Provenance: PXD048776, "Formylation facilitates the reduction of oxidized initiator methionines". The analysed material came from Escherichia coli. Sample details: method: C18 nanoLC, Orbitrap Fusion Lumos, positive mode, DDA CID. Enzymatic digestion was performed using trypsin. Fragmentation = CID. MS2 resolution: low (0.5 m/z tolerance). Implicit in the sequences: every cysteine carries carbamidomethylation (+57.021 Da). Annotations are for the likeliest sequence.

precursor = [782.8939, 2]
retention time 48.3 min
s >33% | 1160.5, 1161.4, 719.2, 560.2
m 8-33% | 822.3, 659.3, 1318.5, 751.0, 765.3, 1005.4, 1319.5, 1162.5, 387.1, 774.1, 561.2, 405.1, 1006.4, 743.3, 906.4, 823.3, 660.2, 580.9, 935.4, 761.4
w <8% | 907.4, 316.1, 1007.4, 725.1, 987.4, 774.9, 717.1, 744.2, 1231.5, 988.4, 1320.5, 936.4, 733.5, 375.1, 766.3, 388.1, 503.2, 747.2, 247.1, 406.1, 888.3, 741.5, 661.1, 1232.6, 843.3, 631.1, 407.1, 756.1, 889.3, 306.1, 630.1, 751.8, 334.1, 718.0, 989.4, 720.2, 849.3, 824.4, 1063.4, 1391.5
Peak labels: 375.1 (y3), 503.2 (y4), 560.2 (y5), 659.3 (y6), 822.3 (y7), 935.4 (y8), 1063.4 (y9), 1160.5 (y10), 580.9 (y10 2+), 1231.5 (y11), 1318.5 (y12), 247.1 (b2), 334.1 (b3), 405.1 (b4), 630.1 (b6), 743.3 (b7), 906.4 (b8), 1005.4 (b9), 1319.5 (b12), 316.1 (b3-H2O), 387.1 (b4-H2O), 888.3 (b8-H2O), 987.4 (b9-H2O), 306.1 (a3), 774.1 (prec-H2O 2+), 406.1 (b4 isotope), 561.2 (y5 isotope), 660.2 (y6 isotope), 744.2 (b7 isotope), 823.3 (y7 isotope), 936.4 (y8 isotope), 1006.4 (b9 isotope), 1161.4 (y10 isotope), 1232.6 (y11 isotope), 1320.5 (b12 isotope)
Likeliest peptide: VM(ox)SAPQLYVGQEAR
ID confidence: 99%
Modified residues: oxidation on M2; Molecular formula: C67H109N19O22S; Share of listed intensity explained: 72%; Bonds covered: 11 of 13; Taxon: Escherichia coli; Precursor neutral mass: 1563.773 Da